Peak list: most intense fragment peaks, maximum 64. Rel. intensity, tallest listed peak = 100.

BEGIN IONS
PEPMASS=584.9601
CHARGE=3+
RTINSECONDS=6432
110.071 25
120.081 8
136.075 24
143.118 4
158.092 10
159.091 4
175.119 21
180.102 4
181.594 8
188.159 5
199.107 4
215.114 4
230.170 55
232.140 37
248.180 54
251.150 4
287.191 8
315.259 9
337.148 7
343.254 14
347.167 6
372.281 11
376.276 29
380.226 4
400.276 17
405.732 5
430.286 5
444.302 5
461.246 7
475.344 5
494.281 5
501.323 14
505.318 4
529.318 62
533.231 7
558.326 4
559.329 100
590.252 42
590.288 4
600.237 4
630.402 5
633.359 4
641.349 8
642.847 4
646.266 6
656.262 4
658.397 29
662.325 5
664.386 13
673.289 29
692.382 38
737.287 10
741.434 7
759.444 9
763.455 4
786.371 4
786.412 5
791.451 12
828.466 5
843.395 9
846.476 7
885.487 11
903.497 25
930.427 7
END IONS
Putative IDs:
  (tmt)-ITDVTSGLM(ox)GGEDGR | secure, 99%
Modifications: a TMT 6/10/11-plex tag on the N-terminus and oxidation on M9 | Formula: C68[13C]4H122N19[15N]O28S | Precursor error: +1.3 ppm | Share of listed intensity explained: 52% | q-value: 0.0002 | Precursor neutral mass: 1751.858 Da | Residues whose order the peaks leave open: G11-E12
Ion assignments:
m/z 175.12: y_1 +R
m/z 232.14: y_2 +G
m/z 347.17: y_3 +D
m/z 533.23: y_5 +GE
m/z 590.25: y_6 +G
m/z 737.29: y_7 +M(ox)
m/z 343.25: b_1 +(tmt)-I
m/z 444.30: b_2 +T
m/z 559.33: b_3 +D
m/z 658.40: b_4 +V
m/z 759.44: b_5 +T
m/z 846.48: b_6 +S
m/z 903.50: b_7 +G
m/z 158.09: y_1-NH3
m/z 215.11: y_2-NH3
m/z 673.29: y_7-CH4SO
m/z 786.37: y_8-CH4SO
m/z 843.40: y_9-CH4SO
m/z 930.43: y_10-CH4SO
m/z 741.43: b_5-H2O
m/z 828.47: b_6-H2O
m/z 885.49: b_7-H2O
m/z 315.26: a_1
m/z 630.40: a_4
m/z 230.17: cleaved tag

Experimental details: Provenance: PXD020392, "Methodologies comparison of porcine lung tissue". Material from Sus scrofa domesticus was analysed. The sample: material: lung tissue; tmt mix: control and hydrogen sulfide inhalation lung samples; fraction: fraction 4. The proteins underwent trypsin digestion. Spectra were acquired by HCD fragmentation; the instrument was Orbitrap Fusion Lumos.